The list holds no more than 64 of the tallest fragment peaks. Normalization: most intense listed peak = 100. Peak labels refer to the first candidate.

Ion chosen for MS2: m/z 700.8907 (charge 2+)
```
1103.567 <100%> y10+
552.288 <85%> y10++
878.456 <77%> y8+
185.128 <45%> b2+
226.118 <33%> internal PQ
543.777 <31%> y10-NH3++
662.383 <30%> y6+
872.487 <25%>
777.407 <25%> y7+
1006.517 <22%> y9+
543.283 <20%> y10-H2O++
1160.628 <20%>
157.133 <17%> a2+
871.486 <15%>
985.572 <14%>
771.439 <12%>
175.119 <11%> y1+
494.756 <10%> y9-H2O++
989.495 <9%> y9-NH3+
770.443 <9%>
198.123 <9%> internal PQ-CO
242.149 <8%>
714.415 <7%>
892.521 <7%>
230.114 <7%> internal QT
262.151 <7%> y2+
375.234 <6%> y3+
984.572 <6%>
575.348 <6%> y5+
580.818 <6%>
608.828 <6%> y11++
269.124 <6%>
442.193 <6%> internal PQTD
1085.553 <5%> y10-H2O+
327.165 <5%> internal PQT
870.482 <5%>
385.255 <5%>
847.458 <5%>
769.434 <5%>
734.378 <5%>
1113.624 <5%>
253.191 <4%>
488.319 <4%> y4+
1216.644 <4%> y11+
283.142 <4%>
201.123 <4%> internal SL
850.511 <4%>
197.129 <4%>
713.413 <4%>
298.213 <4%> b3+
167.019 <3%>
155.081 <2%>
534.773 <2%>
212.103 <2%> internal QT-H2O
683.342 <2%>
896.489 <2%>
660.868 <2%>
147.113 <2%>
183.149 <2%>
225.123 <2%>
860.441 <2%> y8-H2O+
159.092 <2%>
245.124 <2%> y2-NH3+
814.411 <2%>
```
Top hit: LALPQTDSSLLSR
Probability: 0.99
Mods: none
Formula: C60H105N17O21
Share of listed intensity explained: 74%
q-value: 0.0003
From protein: HEAT repeat-containing protein 1 (Heatr1, M0R3U0)
Order not shown by the fragments: L1-A2

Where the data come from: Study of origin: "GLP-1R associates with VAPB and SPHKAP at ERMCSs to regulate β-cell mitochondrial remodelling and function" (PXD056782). organism=Rattus norvegicus. Conditions of this sample: material: beta cell line (insulinoma cells); extract: anti-FLAG co-immunoprecipitate, on-bead tryptic digest. Digestion of the proteins employed trypsin. MS/MS on Q Exactive, fragmentation by HCD.